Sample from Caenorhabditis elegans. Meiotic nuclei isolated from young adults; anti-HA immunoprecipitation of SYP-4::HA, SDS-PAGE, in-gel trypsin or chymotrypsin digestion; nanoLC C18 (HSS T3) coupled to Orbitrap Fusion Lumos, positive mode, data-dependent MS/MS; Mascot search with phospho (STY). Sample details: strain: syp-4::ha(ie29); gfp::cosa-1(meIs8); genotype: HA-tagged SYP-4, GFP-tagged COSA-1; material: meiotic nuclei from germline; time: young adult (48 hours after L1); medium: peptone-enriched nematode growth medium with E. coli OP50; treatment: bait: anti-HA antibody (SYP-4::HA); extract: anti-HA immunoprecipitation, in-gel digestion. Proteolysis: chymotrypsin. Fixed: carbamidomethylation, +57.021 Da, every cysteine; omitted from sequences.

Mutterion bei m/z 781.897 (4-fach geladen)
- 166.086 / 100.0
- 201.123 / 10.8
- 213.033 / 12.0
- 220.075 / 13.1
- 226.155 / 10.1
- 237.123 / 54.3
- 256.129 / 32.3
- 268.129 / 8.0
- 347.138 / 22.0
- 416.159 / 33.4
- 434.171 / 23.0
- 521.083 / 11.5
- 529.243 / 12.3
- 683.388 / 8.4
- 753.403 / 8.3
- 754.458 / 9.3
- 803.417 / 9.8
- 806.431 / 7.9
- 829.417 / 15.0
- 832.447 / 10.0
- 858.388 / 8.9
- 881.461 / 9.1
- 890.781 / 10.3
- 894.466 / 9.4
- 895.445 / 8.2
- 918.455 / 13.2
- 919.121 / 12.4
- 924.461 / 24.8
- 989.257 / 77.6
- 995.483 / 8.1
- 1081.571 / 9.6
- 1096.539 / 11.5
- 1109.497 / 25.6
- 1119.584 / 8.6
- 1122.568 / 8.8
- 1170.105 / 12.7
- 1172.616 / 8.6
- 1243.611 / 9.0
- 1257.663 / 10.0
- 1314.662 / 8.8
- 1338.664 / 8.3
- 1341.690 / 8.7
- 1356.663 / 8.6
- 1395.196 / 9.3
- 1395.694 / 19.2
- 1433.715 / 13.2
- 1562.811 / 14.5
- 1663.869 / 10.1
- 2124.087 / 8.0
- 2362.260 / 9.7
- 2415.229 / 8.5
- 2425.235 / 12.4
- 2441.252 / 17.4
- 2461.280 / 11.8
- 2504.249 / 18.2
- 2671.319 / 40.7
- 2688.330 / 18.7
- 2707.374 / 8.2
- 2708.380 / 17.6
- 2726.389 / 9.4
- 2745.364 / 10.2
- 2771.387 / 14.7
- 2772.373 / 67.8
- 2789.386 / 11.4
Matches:
1) SCVSIM(ox)EGKTPKVIENAEGVRTTPSTVAF (strong, 90%)
PTMs: oxidation on M6
Bonds covered: 11 of 28
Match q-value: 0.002
From protein: Heat shock protein hsp-6 (hsp-6, P11141)
Taxon: Caenorhabditis elegans
Stretches of unproven order: S1-V3, I5-T10, P11-V13, I14-N16, A17-E18, G19-T23, P24-S25
Peak assignments: y(1)+ 166.086 | int SI 201.123 | a(2)+ 220.075 | int PK 226.155 | y(2)+ 237.123 | b(3)+ 347.138 | b(4)-H2O+ 416.159 | b(4)+ 434.171 | b(5)-H2O+ 529.243 | b(15)-H2O++ 829.417 | b(16)++ 895.445 | b(18)++ 995.483 | b(10)+ 1109.497 | b(23)-H2O++ 1243.611 | b(26)++ 1395.196 | b(26)++ isotope 1395.694 | b(13)+ 1433.715 | b(23)+ 2504.249 | b(25)-NH3+ 2671.319 | b(25)+ 2688.330 | b(26)-H2O+ 2771.387 | b(26)-NH3+ 2772.373 | b(26)+ 2789.386